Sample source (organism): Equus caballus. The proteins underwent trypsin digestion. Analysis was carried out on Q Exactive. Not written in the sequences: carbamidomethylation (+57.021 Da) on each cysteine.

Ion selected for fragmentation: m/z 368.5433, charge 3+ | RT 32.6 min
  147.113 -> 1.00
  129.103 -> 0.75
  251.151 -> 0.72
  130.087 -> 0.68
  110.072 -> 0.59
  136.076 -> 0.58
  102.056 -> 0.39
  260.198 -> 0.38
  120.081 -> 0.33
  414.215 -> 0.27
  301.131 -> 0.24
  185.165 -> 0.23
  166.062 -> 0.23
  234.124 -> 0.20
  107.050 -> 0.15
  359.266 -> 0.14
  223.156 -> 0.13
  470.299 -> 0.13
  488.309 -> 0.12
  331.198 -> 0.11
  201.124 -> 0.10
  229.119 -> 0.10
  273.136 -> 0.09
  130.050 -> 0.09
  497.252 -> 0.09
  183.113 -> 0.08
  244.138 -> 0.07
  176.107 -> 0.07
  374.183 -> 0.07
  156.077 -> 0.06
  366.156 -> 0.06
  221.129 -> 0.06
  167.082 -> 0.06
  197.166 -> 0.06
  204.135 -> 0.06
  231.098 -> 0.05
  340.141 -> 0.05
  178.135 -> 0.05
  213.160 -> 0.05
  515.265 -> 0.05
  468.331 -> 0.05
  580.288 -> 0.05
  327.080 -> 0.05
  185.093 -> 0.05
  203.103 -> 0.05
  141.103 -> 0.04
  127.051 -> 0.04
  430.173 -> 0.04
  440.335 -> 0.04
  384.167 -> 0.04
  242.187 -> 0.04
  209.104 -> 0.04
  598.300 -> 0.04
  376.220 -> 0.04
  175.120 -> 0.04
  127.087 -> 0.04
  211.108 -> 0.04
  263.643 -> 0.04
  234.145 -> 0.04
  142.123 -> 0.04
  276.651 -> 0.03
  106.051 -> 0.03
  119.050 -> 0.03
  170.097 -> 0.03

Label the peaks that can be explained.
147.113: y1, 260.198: y2, 359.266: y3, 488.309: y4, 251.151: b2, 414.215: b3, 515.265: b4, 129.103: y1-H2O, 130.087: y1-NH3, 242.187: y2-H2O, 470.299: y4-H2O, 497.252: b4-H2O, 598.300: b5-H2O, 223.156: a2, 185.093: int TT-H2O, 185.165: int VI-CO, 201.124: int EV-CO, 203.103: int TT, 211.108: int EV-H2O, 213.160: int VI, 229.119: int EV, 231.098: int TE, 273.136: int HY-CO, 301.131: int HY, 102.056: imm(E), 110.072: imm(H), 136.076: imm(Y)

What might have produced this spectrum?
LHYTTEVIK
How sure: high

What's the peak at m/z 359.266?
Ion y3 is the peak at m/z 359.266: the last 3 residues (VIK), charge 1+.